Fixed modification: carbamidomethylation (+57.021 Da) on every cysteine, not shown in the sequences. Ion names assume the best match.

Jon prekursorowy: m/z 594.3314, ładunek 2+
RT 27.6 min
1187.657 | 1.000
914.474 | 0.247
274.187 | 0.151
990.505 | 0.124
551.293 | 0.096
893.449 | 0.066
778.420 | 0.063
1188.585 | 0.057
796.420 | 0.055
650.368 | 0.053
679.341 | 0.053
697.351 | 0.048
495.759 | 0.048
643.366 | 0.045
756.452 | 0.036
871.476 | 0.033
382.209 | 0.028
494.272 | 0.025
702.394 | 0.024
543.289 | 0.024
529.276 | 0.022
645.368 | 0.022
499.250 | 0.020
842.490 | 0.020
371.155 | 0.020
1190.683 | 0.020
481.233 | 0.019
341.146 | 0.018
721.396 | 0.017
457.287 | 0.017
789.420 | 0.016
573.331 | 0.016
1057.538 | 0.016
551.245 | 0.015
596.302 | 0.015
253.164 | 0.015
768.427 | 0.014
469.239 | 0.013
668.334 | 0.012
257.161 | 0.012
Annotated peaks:
- p, 1187.657
- b8, 914.474
- y2, 274.187
- b3-17, 382.209
- b6, 702.394
- y5, 543.289
- y9-17^2, 529.276
- b5, 645.368
- y7, 789.420
- y9-17, 1057.538
- b2-17, 253.164
- y4-17, 469.239
- y2-17, 257.161
Call: LREVFGPDVR (90%)
Chemical formula: C53H86N16O15
Theoretical neutral mass: 1186.6459 Da
Organism: Caulobacter vibrioides
Measured neutral mass: 1186.648 Da
Order not shown by the fragments: L1-E3, V4-F5, P7-D8, V9-R10

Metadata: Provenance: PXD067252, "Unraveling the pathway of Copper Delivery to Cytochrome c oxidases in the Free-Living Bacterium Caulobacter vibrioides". Organism of origin: Caulobacter vibrioides NA1000. The sample: strain: NA1000; material: whole cells. Cleavage enzyme: trypsin. Data were collected on timsTOF Pro.